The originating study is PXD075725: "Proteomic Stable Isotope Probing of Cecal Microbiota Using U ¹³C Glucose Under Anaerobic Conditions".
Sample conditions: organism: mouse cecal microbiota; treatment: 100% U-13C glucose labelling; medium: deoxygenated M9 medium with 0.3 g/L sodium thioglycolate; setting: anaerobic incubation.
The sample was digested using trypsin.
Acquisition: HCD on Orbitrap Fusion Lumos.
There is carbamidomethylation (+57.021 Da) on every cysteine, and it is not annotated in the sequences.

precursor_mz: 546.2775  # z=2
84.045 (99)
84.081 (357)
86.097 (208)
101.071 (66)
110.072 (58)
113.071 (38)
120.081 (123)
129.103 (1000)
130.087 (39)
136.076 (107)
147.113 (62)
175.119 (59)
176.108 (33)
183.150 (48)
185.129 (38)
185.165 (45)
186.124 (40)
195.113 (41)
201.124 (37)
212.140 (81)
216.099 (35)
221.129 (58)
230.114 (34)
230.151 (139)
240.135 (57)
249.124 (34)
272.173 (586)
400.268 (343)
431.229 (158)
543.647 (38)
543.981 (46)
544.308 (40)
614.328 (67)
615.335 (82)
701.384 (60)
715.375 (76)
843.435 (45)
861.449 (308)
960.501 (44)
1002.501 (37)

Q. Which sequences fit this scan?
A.
- FTQTGAVDPR: 99%

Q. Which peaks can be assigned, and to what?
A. 272.173 is y(2) | 120.081 is F immonium | 84.045 is Q-NH3 immonium | 715.375 is y(7) | 614.328 is y(6) | 101.071 is Q immonium | 175.119 is y(1) | 221.129 is a(2) | 843.435 is y(8) | 230.114 is TGA internal | 249.124 is b(2)